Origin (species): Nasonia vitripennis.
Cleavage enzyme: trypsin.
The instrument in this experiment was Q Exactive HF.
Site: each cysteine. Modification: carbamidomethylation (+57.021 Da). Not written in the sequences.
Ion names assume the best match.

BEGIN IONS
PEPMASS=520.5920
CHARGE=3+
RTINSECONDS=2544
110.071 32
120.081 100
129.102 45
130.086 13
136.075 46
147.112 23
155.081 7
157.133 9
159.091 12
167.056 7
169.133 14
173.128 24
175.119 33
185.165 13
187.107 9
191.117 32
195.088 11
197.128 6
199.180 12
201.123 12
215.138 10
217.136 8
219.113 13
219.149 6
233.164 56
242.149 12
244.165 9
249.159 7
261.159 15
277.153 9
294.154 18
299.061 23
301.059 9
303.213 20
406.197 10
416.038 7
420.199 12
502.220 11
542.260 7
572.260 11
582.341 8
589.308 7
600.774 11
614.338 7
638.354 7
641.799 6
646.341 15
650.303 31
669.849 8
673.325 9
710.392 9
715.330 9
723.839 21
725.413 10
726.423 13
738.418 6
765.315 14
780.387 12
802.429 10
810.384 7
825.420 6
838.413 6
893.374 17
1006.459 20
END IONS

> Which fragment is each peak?
ion	m/z
H immonium	110.071
F immonium	120.081
y1+	175.119
a2+	233.164
b2+	261.159
internal VGH	294.154
y3+	420.199
y9++	572.260
y10++	600.774
y11-NH3++	641.799
y11++	650.303
y12-NH3++	715.330
y12++	723.839
y6+	765.315
y7+	893.374
y8+	1006.459

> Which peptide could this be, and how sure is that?
1. IFVGHLQTEDMNR, 99%

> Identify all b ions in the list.
b2.